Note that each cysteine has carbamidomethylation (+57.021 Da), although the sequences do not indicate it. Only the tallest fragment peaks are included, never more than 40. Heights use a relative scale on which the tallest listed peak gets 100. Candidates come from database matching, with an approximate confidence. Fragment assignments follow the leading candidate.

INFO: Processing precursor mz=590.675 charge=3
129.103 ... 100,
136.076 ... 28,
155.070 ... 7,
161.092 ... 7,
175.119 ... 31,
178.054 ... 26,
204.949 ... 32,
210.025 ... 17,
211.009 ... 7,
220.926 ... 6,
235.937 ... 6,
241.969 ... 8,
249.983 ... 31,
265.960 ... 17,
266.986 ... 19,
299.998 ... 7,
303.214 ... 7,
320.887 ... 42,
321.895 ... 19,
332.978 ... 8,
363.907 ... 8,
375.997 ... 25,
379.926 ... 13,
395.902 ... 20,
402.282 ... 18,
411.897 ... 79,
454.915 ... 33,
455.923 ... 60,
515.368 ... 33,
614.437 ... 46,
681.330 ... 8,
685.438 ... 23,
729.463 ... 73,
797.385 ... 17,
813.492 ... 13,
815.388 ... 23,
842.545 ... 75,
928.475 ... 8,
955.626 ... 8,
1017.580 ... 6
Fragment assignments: 175.119 y1 | 303.214 y2 | 402.282 y3 | 515.368 y4 | 614.437 y5 | 729.463 y6 | 797.385 b8-H2O | 815.388 b8 | 842.545 y7 | 928.475 b9 | 955.626 y8
Suggested sequence: AKGVDENTIIDVLVKR
Chance of being right: 98%
Modifications: none
Chemical formula: C77H136N22O25
Calculated monoisotopic mass: 1769.0047 Da
Bonds covered: 8 of 15
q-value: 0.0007
Protein match: Annexin (LOC106585349, A0A1S3PHN8)

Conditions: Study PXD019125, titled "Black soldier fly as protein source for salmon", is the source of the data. Species of origin: Salmo salar. Enzymatic digestion was performed using trypsin. Mass spectrometer Q Exactive, fragmentation HCD.